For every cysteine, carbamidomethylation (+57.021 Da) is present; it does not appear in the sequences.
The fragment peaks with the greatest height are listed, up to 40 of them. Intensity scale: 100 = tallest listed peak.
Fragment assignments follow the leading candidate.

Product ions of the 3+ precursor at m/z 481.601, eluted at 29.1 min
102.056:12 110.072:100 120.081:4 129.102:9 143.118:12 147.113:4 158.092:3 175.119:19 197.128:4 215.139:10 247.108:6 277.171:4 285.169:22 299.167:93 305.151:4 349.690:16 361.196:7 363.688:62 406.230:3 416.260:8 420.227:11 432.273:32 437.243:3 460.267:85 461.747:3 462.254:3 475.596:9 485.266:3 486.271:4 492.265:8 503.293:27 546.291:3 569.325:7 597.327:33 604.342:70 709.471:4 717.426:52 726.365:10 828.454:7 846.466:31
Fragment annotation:
imm(E): 102.056
imm(H): 110.072
imm(F): 120.081
y1-NH3: 158.092
y1: 175.119
internal-LT-H2O: 197.128
internal-LT: 215.139
b5(2+): 299.167
b3: 361.196
b6(2+): 363.688
y3: 416.260
b7(2+): 420.227
a4: 432.273
b4: 460.267
b8-H2O(2+): 461.747
p-H2O(3+): 475.596
y4-NH3: 486.271
y8(2+): 492.265
y4: 503.293
b5: 597.327
y5: 604.342
y6: 717.426
b6: 726.365
y7-H2O: 828.454
y7: 846.466
Peptide call: RFGVHELTSQLR
Estimated confidence: very strong, 99%
Alternatives: none
PTMs: none
Explained intensity: 87%
Cleavages seen: 8 of 11
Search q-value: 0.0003

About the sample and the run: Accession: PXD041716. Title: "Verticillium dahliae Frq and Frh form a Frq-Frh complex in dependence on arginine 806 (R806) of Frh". Organism: Verticillium dahliae JR2. Sample conditions: strain: JR2; material: mycelium; medium: simulated xylem medium (liquid); time: 2 days. The digesting enzyme was trypsin. Run on Q Exactive HF, fragmented with HCD.